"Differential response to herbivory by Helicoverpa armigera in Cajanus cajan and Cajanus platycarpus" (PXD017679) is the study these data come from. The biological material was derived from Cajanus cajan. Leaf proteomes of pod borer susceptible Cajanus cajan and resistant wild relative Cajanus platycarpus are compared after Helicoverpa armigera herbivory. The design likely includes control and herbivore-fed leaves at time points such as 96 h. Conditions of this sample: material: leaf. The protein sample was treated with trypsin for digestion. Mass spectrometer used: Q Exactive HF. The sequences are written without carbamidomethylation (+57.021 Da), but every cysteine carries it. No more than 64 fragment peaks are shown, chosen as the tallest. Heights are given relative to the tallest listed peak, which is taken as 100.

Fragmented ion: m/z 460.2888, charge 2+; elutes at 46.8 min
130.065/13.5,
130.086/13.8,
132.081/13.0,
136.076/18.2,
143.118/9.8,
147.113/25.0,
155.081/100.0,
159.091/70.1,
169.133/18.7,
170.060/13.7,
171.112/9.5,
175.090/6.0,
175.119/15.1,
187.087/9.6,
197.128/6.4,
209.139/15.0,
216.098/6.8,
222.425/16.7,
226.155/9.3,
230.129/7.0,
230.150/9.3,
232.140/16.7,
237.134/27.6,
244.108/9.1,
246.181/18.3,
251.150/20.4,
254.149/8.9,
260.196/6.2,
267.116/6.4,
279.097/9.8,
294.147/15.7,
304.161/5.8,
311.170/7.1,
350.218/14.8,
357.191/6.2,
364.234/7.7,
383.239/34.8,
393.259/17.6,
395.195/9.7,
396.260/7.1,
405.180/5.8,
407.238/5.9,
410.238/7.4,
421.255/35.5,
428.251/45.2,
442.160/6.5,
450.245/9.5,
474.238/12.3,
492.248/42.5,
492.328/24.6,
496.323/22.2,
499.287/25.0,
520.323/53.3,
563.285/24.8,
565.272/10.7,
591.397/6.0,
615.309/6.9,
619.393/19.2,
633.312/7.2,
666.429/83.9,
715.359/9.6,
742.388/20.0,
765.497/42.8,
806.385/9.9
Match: GPVGILHVK 0.99
Formula: C43H74N12O10; Monoisotopic mass: 918.5651 Da; Intensity explained: 36%; Cleavages seen: 7 of 8; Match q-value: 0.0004; Protein match: Extended synaptotagmin-2 (KK1_047622, A0A151UDU8); Position in protein: 257-265; Protein's organism: Cajanus cajan; Precursor neutral mass: 918.563 Da
Explained peaks: 130.086: y(1)-NH3 | 147.113: y(1) | 155.081: b(2) | 226.155: a(3) | 246.181: y(2) | 254.149: b(3) | 311.170: b(4) | 350.218: int LHV | 364.234: int ILH | 383.239: y(3) | 421.255: int GILH | 496.323: y(4) | 666.429: y(6) | 765.497: y(7)